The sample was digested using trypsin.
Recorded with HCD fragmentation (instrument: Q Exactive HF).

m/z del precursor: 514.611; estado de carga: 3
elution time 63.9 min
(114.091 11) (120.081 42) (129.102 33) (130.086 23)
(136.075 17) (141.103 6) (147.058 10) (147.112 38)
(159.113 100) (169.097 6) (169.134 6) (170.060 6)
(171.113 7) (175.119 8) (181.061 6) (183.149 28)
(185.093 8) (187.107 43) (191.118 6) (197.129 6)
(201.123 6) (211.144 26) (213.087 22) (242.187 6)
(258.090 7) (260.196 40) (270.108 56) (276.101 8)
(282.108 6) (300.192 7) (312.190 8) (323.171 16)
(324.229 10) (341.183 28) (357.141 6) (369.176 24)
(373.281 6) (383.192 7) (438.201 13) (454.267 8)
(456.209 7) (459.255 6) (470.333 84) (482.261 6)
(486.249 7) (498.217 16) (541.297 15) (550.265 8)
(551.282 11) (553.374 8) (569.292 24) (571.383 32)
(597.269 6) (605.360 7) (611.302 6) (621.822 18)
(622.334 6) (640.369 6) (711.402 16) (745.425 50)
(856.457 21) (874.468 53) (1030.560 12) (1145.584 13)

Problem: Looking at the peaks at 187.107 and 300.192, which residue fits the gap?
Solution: Observed 113.085, residue mass 113.084, matched to leucine or isoleucine (L/I).

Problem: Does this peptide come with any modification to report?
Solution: Yes. Modification list: propionamide on C9.

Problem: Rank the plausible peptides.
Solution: SVLPDGVEC[+71.0371]TPIIK, 90%

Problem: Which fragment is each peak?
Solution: 129.10 (y1-H2O); 130.09 (y1-NH3); 147.11 (y1); 159.11 (a2); 169.10 (b2-H2O); 183.15 (int(LP-CO)); 185.09 (int(PD-CO)); 187.11 (b2); 211.14 (int(LP)); 213.09 (int(PD)); 242.19 (y2-H2O); 258.09 (int(C[+71.0371]T-H2O)); 260.20 (y2); 270.11 (int(PDG)); 276.10 (int(C[+71.0371]T)); 300.19 (b3); 312.19 (int(TPI)); 324.23 (int(PII)); 369.18 (int(PDGV)); 373.28 (y3); 383.19 (int(LPDG)); 470.33 (y4); 498.22 (int(PDGVE)); 541.30 (a6); 551.28 (b6-H2O); 553.37 (y5-H2O); 569.29 (b6); 571.38 (y5); 621.82 (y11²⁺); 745.43 (y6); 856.46 (y7-H2O); 874.47 (y7); 1030.56 (y9); 1145.58 (y10)